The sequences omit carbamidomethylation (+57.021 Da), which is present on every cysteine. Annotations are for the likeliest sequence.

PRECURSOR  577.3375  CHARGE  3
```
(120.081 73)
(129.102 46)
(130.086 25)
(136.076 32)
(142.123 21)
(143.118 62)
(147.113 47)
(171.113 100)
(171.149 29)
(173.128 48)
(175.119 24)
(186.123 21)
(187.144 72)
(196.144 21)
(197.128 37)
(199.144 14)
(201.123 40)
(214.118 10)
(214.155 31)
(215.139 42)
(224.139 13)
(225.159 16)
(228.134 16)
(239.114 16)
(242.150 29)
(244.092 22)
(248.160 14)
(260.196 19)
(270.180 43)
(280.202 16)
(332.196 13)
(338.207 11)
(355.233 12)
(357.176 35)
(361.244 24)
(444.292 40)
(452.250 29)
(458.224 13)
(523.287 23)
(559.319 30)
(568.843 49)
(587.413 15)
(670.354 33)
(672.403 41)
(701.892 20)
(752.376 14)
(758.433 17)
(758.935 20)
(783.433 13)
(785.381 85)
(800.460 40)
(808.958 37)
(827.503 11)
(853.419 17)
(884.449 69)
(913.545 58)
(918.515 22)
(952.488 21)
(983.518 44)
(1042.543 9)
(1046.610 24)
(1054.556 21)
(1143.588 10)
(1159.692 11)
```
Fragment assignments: y1 +K (147.113); y2 +I (260.196); y3 +T (361.244); y5 +LI (587.413); y8 +DTD (918.515); y9 +K (1046.610); y10 +I (1159.692); y12 2+ +NE (701.892); y13 2+ +L (758.433); y14 2+ +T (808.958); b2 +IT (215.139); b10 (1143.588); y1-H2O (129.102); y1-NH3 (130.086); b2-H2O (197.128); a2 (187.144); int LNE (357.176); int TLNE (458.224); y13 2+ isotope (758.935)
Suggested sequence: ITLNEIKDTDLITIK
Conf.: 99%
PTMs: none; Mass error: +1.9 ppm; Source protein: Lipopolysaccharide biosynthesis protein (Cthe_2347, A3DHX0); Location: 122-136; Species: Acetivibrio thermocellus; Residues whose order the peaks leave open: N4-E5, D8-D10

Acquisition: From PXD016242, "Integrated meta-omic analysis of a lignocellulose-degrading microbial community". Sample details: organism: SEM1b microbial consortium (Ruminiclostridium thermocellum, Coprothermobacter proteolyticus, Methanothermobacter thermautotrophicus and others); material: cells from culture; medium: spruce cellulose medium; time: 13 h. Digestion was done with trypsin. Instrument: Q Exactive, HCD.